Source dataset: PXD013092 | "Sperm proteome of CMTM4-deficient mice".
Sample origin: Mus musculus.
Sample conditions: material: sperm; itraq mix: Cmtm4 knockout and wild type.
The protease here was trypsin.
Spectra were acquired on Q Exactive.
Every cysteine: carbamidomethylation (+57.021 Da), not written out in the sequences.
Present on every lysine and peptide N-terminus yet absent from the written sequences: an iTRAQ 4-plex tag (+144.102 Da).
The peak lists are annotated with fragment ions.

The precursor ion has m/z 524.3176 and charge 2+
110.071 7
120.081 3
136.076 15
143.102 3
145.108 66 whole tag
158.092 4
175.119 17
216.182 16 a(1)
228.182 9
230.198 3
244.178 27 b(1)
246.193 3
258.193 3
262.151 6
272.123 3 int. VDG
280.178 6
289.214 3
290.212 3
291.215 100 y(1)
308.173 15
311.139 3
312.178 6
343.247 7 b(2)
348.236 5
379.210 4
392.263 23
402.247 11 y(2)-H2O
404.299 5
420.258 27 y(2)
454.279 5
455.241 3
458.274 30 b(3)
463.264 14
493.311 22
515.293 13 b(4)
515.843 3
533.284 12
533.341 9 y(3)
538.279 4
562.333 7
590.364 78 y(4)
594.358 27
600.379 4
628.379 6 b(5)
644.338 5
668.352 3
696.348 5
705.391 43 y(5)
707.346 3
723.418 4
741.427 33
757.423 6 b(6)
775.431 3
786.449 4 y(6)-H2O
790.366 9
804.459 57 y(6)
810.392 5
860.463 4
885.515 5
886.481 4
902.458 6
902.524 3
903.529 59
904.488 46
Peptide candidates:
- VVDGLEK, probability 99%
Molecular formula: C41[13C]6H82N10[15N]2O14; Intensity explained: 53%; Protein match: Catechol O-methyltransferase (Comt, O88587); Protein's organism: Mus musculus; Order not fixed by the main ion series: none